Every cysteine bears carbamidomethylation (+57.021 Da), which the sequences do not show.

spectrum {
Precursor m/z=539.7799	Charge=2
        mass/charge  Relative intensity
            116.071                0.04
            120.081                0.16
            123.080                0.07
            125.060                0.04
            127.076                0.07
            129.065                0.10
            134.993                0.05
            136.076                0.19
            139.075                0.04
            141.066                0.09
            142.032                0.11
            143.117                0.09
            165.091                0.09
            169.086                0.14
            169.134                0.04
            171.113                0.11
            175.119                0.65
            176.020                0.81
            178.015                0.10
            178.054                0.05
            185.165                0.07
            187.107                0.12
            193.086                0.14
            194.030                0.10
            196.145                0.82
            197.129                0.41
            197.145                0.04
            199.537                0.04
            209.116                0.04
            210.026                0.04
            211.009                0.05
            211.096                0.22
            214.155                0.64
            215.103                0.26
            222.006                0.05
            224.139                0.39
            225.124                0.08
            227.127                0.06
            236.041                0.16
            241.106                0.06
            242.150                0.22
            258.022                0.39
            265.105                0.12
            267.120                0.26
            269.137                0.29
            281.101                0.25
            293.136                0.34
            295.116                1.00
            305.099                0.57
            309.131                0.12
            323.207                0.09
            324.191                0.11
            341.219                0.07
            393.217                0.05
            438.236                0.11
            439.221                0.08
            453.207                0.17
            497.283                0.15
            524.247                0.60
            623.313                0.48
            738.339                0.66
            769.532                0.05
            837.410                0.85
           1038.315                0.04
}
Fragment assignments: 175.119 y1 +R; 453.207 y3 +YD; 524.247 y4 +A; 623.313 y5 +V; 738.339 y6 +D; 837.410 y7 +V; 242.150 b2 +QL; 341.219 b3 +V; 224.139 b2-H2O; 225.124 b2-NH3; 323.207 b3-H2O; 324.191 b3-NH3; 438.236 b4-H2O; 439.221 b4-NH3; 214.155 a2; 136.076 imm Y
Peptide: QLVDVAYDR
Estimated probability: 99%
Chemical formula: C47H75N13O16
Bond coverage: 6 of 8
Protein match: ATP-dependent zinc metalloprotease FtsH (ftsH, Q31RJ0)
Residues: 560-568
Taxon: Synechococcus elongatus
Residues whose order the peaks leave open: Q1-L2, Y7-D8

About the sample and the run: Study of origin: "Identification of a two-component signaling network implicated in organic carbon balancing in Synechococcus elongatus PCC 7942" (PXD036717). Sampled organism(s): Synechococcus elongatus PCC 7942 = FACHB-805. Proteolytic enzyme: trypsin. MS instrument: Q Exactive. Fragments with a clear isotope pattern were recalculated as singly charged ions.